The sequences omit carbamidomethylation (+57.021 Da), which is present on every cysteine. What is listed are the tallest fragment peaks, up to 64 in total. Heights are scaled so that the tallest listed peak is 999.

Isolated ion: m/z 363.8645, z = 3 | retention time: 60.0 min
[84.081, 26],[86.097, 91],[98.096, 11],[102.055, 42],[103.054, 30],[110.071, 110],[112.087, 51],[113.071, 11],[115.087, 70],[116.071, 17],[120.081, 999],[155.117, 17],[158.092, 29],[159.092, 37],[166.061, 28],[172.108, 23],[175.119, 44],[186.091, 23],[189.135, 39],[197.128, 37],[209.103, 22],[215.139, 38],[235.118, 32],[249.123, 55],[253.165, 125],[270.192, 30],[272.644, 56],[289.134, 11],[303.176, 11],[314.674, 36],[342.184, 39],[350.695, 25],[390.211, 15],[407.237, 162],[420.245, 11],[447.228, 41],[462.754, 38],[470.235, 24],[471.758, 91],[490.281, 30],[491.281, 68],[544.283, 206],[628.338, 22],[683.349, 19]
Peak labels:
189.135 → y1
303.176 → y3
390.211 → y4
447.228 → y5
544.283 → y6
272.644 → y6 2+
407.237 → y8 2+
471.758 → y9 2+
350.695 → b6 2+
172.108 → y1-NH3
462.754 → y9-H2O 2+
683.349 → b6-NH3
249.123 → a2
270.192 → internal LR
86.097 → imm(L/I)
102.055 → imm(E)
112.087 → imm(R-NH3)
120.081 → imm(F)
Interpretation: FELRPGSGGR[Methyl] [moderate, 80%]; anything else [very weak, 20%]
Neutral mass: 1088.572 Da

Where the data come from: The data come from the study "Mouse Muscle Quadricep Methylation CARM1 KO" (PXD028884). Source species: Mus musculus. Sample conditions: material: quadriceps muscle; genotype: CARM1 muscle knockout; extract: monomethyl arginine immunoaffinity enrichment. Protease: trypsin. The spectra come from Q Exactive HF, and fragmentation was by HCD.